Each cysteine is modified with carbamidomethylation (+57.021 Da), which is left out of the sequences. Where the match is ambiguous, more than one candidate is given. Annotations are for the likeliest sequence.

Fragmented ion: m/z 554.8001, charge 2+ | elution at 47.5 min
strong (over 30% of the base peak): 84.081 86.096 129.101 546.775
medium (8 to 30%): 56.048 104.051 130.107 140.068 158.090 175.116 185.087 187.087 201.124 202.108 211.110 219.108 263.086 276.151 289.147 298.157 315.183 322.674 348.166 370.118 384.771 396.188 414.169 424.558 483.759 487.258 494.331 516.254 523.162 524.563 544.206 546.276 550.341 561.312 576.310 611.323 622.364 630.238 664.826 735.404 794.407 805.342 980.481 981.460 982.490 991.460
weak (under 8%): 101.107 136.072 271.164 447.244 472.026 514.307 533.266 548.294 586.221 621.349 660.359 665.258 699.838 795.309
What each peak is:
imm K-NH3	84.081
imm L/I	86.096
a1	101.107
y1-NH3	158.090
y1	175.116
b2-NH3	298.157
b2	315.183
parent-NH3^2	546.276
y4	550.341
y6	794.407
y7	980.481
Match: KWEDLYVR
Chance of being right: 90%
Other contenders: -
PTMs: none; Calculated mass: 1107.5713 Da; Precursor mass error: +12.9 ppm; Share of listed intensity explained: 26%; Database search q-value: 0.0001; Protein: Uncharacterized protein (HFX_0813, I3R2S5); Protein's organism: Haloferax mediterranei; Stretches of unproven order: E3-D4, L5-V7

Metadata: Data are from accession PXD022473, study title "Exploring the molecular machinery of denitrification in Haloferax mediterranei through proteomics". Material from Haloferax mediterranei ATCC 33500 was analysed. The sample: strain: R-4 (ATCC 33500); material: membrane fraction (detergent micelles); genotype: wild type; treatment: anaerobic with 50 mM nitrate (denitrifying); time: 6 days anaerobic incubation; medium: 20% salt water with 0.5% yeast extract; extract: Triton X-100 solubilised membrane proteins; method: reversed-phase peptide LC, positive ESI QTOF, Auto MS/MS. Enzymatic digestion was performed using trypsin. Dissociation method: CID.